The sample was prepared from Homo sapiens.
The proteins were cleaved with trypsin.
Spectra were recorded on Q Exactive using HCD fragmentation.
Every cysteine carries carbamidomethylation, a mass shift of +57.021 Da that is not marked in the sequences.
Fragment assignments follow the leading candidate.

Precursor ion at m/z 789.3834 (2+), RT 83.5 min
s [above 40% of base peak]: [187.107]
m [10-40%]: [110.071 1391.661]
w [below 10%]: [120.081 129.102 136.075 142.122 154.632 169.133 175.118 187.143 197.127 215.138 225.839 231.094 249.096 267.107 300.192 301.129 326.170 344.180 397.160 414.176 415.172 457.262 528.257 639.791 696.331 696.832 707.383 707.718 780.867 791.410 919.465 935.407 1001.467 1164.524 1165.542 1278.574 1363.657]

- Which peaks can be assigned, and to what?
  H immonium (110.071) | F immonium (120.081) | Y immonium (136.075) | y2 (187.107) | a2 (187.143) | b2-H2O (197.127) | b2 (215.138) | internal TE (231.094) | internal EH-H2O (249.096) | internal EH (267.107) | y3 (300.192) | internal HY (301.129) | b3-H2O (326.170) | b3 (344.180) | internal FEH (414.176) | internal HYN (415.172) | b4 (457.262) | internal HYNI (528.257) | b10++ (639.791) | b11++ (696.331) | b11++ M+1 (696.832) | p-NH3++ (780.867) | b8 (1001.467) | b9 (1164.524) | b10 (1278.574) | a11 (1363.657) | b11 (1391.661)

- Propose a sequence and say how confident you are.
  LTELMFEHYNIPA, secure, 99%

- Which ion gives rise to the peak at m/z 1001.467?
  m/z 1001.467, ion b8, the first 8 residues (LTELMFEH), charge 1+.

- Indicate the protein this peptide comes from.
  Actin-like protein 6A (ACTL6A, O96019), residues 136 to 148.

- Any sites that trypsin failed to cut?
  Count: 0.